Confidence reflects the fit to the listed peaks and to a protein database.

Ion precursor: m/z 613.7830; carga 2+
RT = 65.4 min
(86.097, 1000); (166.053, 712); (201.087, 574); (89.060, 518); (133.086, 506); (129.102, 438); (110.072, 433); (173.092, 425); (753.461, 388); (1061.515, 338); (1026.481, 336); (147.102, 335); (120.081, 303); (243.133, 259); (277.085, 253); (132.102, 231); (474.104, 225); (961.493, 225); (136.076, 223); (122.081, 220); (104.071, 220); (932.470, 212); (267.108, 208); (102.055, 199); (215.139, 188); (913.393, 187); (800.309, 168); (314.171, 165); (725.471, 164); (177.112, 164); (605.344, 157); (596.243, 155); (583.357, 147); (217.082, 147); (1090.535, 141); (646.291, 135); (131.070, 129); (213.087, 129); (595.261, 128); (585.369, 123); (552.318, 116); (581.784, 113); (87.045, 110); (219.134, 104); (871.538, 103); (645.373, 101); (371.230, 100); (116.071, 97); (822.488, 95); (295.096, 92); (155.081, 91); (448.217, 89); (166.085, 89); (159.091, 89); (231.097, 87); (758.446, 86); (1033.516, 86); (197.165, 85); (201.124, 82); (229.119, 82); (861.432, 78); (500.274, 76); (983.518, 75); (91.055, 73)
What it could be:
* AELLQVDYEM[Oxidation] (confidence 98%)
Modifications: oxidation on M10; Mass error: -1.8 ppm; Matched intensity: 39%; Species: Homo sapiens; Residues whose order the peaks leave open: A1-E2, Q5-Y8
Assigned peaks: imm(L/I) (86.097), imm(E) (102.055), imm(Y) (136.076), y(1) (166.053), a(2) (173.092), b(2) (201.087), y(2)-CH4SO (231.097), y(2)-H2O (277.085), y(2) (295.096), b(3) (314.171), p-CH4SO++ (581.784), y(6) (800.309), y(7) (913.393), b(8) (932.470), y(8) (1026.481), a(9) (1033.516), b(9) (1061.515)

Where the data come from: Taxonomy: Homo sapiens. Sample conditions: strain: HMy2.C1R transfected with HLA-B*40:02; material: B lymphoblastoid cells; extract: HLA class I-bound peptides (W6/32 immunoaffinity, acid elution). No protease digestion was performed before the peptides were measured. These are HCD spectra acquired on Q Exactive.